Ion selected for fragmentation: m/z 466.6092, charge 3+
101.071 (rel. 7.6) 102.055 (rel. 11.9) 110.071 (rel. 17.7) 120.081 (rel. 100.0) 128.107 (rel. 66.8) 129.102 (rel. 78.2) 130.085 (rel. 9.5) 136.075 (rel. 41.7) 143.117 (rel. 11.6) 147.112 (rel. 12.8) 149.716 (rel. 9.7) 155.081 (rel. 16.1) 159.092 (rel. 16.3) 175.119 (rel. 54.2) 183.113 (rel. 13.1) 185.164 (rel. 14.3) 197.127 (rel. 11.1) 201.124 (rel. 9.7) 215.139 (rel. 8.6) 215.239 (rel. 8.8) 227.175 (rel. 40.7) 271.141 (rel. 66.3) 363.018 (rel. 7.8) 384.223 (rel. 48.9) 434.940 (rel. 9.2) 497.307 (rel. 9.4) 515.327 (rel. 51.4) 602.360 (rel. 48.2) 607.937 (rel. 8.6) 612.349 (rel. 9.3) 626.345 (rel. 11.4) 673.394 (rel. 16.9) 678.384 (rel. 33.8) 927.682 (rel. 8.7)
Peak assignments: {"imm E": 102.055, "a1": 129.102, "y1": 175.119, "IL internal": 227.175, "b2": 271.141, "b3": 384.223, "b4": 497.307, "y5": 515.327, "y6": 602.360, "y12-H2O²⁺": 612.349, "b5": 626.345, "y7": 673.394}
Match: [+57.0215]-VNILEVASGAVLR
Reliability: 70%
Runners-up: something unlisted (confidence 30%)
Observed mass: 1396.806 Da

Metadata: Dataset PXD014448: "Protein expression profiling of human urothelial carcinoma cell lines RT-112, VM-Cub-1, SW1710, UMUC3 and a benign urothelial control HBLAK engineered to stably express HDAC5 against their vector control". Sample origin: Homo sapiens. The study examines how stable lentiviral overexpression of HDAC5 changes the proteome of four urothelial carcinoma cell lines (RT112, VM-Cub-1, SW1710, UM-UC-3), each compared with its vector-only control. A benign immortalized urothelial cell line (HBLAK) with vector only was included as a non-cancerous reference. Recorded for this sample: strain: UM-UC-3; material: cultured cells; genotype: HDAC5 overexpression (lentiviral); health: urothelial carcinoma; medium: DMEM GlutaMAX with 10% fetal calf serum. Protein cleavage by trypsin. For these measurements the instrument was Q Exactive and fragmentation was done by HCD.